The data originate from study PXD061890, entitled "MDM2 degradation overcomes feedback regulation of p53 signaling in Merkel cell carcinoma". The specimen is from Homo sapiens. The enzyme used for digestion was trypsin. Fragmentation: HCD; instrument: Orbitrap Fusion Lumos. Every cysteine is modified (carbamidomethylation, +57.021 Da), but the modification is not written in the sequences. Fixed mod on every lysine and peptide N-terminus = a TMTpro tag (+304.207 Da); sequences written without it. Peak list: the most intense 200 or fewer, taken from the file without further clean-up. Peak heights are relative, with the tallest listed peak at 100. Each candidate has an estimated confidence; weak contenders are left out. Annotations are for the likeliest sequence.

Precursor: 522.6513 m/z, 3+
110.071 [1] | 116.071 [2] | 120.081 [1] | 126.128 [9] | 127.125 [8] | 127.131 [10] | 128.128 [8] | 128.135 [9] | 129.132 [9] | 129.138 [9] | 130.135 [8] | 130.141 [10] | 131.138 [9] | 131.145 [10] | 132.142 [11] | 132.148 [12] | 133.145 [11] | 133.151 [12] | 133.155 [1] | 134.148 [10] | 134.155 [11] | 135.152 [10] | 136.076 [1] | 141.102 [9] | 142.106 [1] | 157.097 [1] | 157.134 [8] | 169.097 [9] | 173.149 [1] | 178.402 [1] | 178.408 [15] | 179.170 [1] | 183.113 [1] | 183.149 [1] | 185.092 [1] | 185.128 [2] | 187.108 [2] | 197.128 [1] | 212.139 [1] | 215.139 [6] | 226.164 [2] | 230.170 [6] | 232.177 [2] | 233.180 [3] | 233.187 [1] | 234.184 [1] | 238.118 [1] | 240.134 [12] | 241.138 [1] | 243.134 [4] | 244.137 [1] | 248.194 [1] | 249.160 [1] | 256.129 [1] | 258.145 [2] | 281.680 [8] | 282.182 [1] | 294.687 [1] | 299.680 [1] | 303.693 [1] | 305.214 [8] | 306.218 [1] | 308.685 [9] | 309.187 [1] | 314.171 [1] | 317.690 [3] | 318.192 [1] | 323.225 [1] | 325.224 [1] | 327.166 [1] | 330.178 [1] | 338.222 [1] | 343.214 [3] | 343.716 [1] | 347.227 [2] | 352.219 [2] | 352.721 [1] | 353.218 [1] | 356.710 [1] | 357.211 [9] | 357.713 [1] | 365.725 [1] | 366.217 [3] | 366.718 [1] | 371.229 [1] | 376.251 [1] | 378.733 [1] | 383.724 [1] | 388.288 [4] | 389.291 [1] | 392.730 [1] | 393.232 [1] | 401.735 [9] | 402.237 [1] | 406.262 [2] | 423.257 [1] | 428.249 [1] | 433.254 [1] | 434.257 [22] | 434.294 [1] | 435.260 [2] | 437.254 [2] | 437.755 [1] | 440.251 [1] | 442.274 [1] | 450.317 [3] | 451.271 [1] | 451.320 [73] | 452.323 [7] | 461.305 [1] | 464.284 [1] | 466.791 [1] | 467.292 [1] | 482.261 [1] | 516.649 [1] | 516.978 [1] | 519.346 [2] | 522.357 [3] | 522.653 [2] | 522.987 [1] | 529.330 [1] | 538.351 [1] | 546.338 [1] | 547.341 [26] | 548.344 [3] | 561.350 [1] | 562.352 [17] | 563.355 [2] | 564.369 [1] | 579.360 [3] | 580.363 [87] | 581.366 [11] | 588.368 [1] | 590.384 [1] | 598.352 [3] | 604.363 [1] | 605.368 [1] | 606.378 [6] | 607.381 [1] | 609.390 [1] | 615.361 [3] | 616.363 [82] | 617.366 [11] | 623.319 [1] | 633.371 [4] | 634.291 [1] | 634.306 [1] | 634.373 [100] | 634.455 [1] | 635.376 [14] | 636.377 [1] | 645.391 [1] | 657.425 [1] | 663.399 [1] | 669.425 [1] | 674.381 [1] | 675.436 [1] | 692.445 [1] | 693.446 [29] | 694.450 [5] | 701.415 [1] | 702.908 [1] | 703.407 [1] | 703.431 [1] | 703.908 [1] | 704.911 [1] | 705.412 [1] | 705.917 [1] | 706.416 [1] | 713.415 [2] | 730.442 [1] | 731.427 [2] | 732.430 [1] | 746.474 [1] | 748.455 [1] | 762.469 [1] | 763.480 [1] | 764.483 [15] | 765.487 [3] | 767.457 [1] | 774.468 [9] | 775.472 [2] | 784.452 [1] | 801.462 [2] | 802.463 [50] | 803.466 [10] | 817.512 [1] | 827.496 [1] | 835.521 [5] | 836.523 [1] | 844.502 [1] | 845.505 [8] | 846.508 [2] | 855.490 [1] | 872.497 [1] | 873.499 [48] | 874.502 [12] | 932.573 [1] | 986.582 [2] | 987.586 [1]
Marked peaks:
mz,ion
451.32,y1 +K
226.16,y1++
580.36,y2 +E
693.45,y3 +L
347.23,y3++
764.48,y4 +A
835.52,y5 +A
932.57,y6 +P
466.79,y6++
434.26,b1 +E
547.34,b2 +L
634.37,b3 +S
731.43,b4 +P
802.46,b5 +A
873.50,b6 +A
986.58,b7 +L
434.29,y1-NH3
562.35,y2-H2O
281.68,y2-H2O++
675.44,y3-H2O
338.22,y3-H2O++
746.47,y4-H2O
817.51,y5-H2O
529.33,b2-H2O
616.36,b3-H2O
713.42,b4-H2O
784.45,b5-H2O
855.49,b6-H2O
406.26,a1
519.35,a2
606.38,a3
703.43,a4
774.47,a5
845.51,a6
516.65,precursor-H2O+++
522.65,precursor+++
141.10,internal PA-CO
157.10,internal SP-CO
157.13,internal AL-CO
169.10,internal PA
185.09,internal SP
185.13,internal AL
215.14,internal LE-CO
238.12,internal SPA-H2O
240.13,internal PAA
243.13,internal LE
256.13,internal SPA
314.17,internal ALE
327.17,internal SPAA
353.22,internal PAAL
482.26,internal PAALE
305.21,tag ion
126.13,tag reporter
127.13,tag reporter
127.13,tag reporter
128.13,tag reporter
128.14,tag reporter
129.13,tag reporter
129.14,tag reporter
130.14,tag reporter
130.14,tag reporter
131.14,tag reporter
131.15,tag reporter
132.14,tag reporter
132.15,tag reporter
133.15,tag reporter
133.15,tag reporter
133.16,tag reporter
134.15,tag reporter
134.16,tag reporter
135.15,tag reporter
142.11,internal PA-CO 13C
241.14,internal PAA 13C
244.14,internal LE 13C
282.18,y2-H2O++ 13C
306.22,tag ion 13C
435.26,b1 13C
452.32,y1 13C
467.29,y6++ 13C
522.99,precursor+++ 13C
548.34,b2 13C
563.36,y2-H2O 13C
581.37,y2 13C
607.38,a3 13C
617.37,b3-H2O 13C
635.38,b3 13C
636.38,b3 13C2
694.45,y3 13C
732.43,b4 13C
765.49,y4 13C
775.47,a5 13C
803.47,b5 13C
836.52,y5 13C
846.51,a6 13C
874.50,b6 13C
987.59,b7 13C
Suggested sequence: ELSPAALEK (confidence 99%)
Modified residues: only the fixed ones
Error: -0.1 ppm
Cleavages seen: 8 of 8
Measured neutral mass: 1564.932 Da
Residues the ladder does not order: none